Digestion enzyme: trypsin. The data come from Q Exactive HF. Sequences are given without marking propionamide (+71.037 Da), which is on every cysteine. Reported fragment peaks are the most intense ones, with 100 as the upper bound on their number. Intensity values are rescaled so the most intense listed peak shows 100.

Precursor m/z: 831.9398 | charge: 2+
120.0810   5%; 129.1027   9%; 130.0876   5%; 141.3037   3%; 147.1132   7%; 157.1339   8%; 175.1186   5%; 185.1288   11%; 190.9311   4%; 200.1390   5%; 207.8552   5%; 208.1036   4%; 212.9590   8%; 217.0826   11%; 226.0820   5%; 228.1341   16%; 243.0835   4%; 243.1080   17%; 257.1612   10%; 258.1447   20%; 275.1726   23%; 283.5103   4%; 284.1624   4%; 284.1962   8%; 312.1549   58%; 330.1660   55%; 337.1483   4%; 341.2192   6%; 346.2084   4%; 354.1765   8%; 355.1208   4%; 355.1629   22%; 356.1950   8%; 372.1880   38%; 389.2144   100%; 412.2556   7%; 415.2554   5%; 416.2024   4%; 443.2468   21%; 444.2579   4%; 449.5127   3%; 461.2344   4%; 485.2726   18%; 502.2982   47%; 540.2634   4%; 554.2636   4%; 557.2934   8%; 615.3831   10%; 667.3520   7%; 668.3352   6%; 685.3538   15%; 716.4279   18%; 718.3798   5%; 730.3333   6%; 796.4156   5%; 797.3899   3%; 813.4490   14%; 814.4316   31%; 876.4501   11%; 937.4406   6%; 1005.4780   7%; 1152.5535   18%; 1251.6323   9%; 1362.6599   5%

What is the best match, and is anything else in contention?
AIVQVFEGTSGIDAQK 99%

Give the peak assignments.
[(120.0810, "immonium F"), (129.1027, "y1-H2O"), (130.0876, "y1-NH3"), (147.1132, "y1"), (157.1339, "a2"), (185.1288, "b2"), (257.1612, "y2-H2O"), (258.1447, "y2-NH3"), (275.1726, "y2"), (284.1962, "b3"), (341.2192, "internal IVQ"), (346.2084, "y3"), (412.2556, "b4"), (461.2344, "y4"), (557.2934, "y5-NH3"), (718.3798, "y7"), (796.4156, "y15 2+"), (876.4501, "y9"), (1005.4780, "y10"), (1152.5535, "y11"), (1251.6323, "y12"), (1362.6599, "y13-NH3")]